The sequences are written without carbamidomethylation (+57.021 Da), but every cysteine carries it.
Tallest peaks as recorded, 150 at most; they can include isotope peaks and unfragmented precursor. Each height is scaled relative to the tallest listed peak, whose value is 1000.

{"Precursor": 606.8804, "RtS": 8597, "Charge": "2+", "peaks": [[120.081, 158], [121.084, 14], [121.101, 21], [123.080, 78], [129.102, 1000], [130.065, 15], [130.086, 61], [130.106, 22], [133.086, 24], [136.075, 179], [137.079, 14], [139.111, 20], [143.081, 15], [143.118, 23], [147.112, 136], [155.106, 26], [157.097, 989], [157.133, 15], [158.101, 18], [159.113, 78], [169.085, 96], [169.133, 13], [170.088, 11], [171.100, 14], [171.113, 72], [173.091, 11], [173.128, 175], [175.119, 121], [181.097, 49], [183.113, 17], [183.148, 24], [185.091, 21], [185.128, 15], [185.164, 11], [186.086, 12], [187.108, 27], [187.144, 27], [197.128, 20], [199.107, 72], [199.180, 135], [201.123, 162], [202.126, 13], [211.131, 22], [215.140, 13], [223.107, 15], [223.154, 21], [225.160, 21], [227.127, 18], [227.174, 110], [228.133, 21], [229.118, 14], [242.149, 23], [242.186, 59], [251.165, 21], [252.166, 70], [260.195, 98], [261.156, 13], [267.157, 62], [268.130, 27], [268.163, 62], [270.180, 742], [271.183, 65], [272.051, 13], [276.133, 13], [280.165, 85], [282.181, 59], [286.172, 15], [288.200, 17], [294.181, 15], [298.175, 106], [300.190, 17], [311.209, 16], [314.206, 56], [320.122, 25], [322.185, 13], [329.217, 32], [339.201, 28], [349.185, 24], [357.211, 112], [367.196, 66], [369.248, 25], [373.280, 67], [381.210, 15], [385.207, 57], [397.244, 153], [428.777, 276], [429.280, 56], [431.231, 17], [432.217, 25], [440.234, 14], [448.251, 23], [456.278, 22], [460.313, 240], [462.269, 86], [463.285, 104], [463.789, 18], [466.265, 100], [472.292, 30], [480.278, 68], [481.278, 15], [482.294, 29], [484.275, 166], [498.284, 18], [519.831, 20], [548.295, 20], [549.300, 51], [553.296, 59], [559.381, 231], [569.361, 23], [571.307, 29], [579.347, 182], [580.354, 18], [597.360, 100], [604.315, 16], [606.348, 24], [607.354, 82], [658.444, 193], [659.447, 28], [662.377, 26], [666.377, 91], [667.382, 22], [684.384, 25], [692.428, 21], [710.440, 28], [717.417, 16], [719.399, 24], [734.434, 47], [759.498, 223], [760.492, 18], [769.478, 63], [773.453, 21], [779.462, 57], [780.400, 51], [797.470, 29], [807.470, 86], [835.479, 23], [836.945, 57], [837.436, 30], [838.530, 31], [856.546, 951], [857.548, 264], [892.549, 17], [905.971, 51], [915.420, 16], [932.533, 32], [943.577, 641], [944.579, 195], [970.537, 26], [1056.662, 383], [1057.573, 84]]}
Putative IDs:
  (+43.01)-ILSPTVVSILK, very strong, 99%
Mods: carbamylation on the N-terminus
Elemental formula: C56H101N13O16
Theoretical neutral mass: 1211.7489 Da
Intensity explained: 72%
Protein match: Kinesin-like protein KIF11 (KIF11, P52732)
Location: 639-649
Species: Homo sapiens
Measured neutral mass: 1211.746 Da
Order not fixed by the main ion series: none
Ion assignments: a1+ 129.102; y1-NH3+ 130.086; a1+ M+1 130.106; y1+ 147.112; b1+ 157.097; b1+ M+1 158.101; internal VS-CO 159.113; internal PT-CO 171.113; internal LS-CO 173.128; internal PT-H2O 181.097; internal LS-H2O 183.113; internal SP 185.091; internal VS 187.108; internal PT 199.107; internal IL-CO 199.180; internal LS 201.123; internal LS M+1 202.126; internal IL 227.174; a2+ 242.186; b2-H2O+ 252.166; y2+ 260.195; b2+ 270.180; b2+ M+1 271.183; internal LSP-H2O 280.165; internal TVV-H2O 282.181; internal LSP 298.175; internal TVV 300.190; internal SIL 314.206; a3+ 329.217; b3-H2O+ 339.201; b3+ 357.211; y3+ 373.280; internal SPTV 385.207; internal PTVV 397.244; y8++ 428.777; y8++ M+1 429.280; y4+ 460.313; y9-H2O++ 463.285; y9-H2O++ M+1 463.789; y9++ 472.292; internal PTVVS 484.275; y10-H2O++ 519.831; y5+ 559.381; internal PTVVSI 597.360; y6+ 658.444; y6+ M+1 659.447; y7+ 759.498; y8-H2O+ 838.530; y8+ 856.546; y8+ M+1 857.548; y9+ 943.577; y9+ M+1 944.579; y10+ 1056.662

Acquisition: Species sampled: Homo sapiens. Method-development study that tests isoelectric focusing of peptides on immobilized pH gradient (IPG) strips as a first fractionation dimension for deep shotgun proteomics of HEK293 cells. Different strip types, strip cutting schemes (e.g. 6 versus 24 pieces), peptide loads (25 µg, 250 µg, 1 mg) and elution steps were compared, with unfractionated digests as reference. The technique used to fragment the peptides was HCD.